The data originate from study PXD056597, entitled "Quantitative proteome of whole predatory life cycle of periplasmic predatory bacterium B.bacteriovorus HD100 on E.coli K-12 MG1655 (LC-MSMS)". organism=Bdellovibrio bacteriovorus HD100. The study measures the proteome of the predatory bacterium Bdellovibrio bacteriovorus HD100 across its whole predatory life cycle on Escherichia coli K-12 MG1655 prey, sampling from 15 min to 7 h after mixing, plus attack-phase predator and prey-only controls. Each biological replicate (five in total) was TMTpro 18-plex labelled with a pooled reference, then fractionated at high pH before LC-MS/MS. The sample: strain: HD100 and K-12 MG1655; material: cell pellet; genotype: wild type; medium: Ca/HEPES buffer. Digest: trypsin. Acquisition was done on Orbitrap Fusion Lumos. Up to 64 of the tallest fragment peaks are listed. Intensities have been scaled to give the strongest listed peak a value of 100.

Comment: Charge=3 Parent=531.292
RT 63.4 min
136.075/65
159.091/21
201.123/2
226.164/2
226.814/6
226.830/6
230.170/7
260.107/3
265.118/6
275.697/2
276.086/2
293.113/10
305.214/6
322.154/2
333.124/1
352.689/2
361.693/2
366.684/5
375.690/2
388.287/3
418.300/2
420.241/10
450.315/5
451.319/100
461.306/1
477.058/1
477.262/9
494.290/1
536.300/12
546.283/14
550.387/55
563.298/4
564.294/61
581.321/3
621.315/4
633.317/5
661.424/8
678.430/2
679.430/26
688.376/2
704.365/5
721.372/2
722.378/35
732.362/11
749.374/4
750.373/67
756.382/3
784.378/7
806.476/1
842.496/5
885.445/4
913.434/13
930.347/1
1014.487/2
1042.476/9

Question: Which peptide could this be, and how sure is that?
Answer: {"[TMTpro]-DGSWYEVK[TMTpro]": "99%"}

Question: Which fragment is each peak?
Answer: y1 451.319, y1++ 226.164, y2 550.387, y2++ 275.697, y3 679.430, y4 842.496, b1 420.241, b2 477.262, b3 564.294, b4 750.373, b5 913.434, b6 1042.476, y3-H2O 661.424, b3-H2O 546.283, b4-H2O 732.362, a3 536.300, a4 722.378, a5 885.445, a6 1014.487, internal-YE-CO 265.118, internal-YE 293.113, imm Y 136.075, imm W 159.091, whole tag 305.214